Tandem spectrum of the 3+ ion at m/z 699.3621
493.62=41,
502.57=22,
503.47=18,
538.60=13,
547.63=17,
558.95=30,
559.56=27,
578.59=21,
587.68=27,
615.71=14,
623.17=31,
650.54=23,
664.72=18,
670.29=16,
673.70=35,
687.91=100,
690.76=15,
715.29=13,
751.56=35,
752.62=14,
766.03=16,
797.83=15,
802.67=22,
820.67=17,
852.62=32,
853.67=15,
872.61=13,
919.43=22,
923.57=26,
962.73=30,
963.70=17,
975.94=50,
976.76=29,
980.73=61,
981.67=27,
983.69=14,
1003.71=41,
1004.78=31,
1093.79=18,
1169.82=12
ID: DRPFVTSSIIGATTM(+15.99)DQLK
Est. probability: 99%
Not ruled out: none in contention
Formula: C90H150N24O31S
Calculated monoisotopic mass: 2095.0620 Da
Intensity explained: 68%
From protein: NADP-dependent oxidoreductase domain-containing protein (SELMODRAFT_156521, D8SLU1)
Residues whose order the peaks leave open: D1-I9, D16-Q17
Identified fragments:
* 493.62 = b9-18^2+
* 502.57 = b9^2+
* 503.47 = y4
* 538.60 = y10-18^2+
* 547.63 = y10^2+
* 558.95 = b10^2+
* 578.59 = b11-18^2+
* 587.68 = b11^2+
* 623.17 = b12^2+
* 650.54 = y5
* 664.72 = b13-18^2+
* 673.70 = b13^2+
* 715.29 = b14-18^2+
* 751.56 = y6
* 752.62 = y6 13C
* 797.83 = b15^2+
* 852.62 = y7
* 853.67 = y7 13C
* 872.61 = b8-18
* 919.43 = b17^2+
* 923.57 = y8
* 975.94 = b18^2+
* 980.73 = y9
* 981.67 = y9 13C
* 1003.71 = b9
* 1004.78 = b9 13C
* 1093.79 = y10

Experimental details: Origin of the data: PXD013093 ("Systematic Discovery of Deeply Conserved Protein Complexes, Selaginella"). The sample was obtained from Selaginella moellendorffii. Sample details: run type: fraction series; material: green tissue; extract: native protein extract, size exclusion chromatography; fraction: SEC fraction 26. Cleaved with trypsin. What were the spectra measured on? Orbitrap Fusion Lumos. The fragment scans are low resolution (about ±0.5 m/z).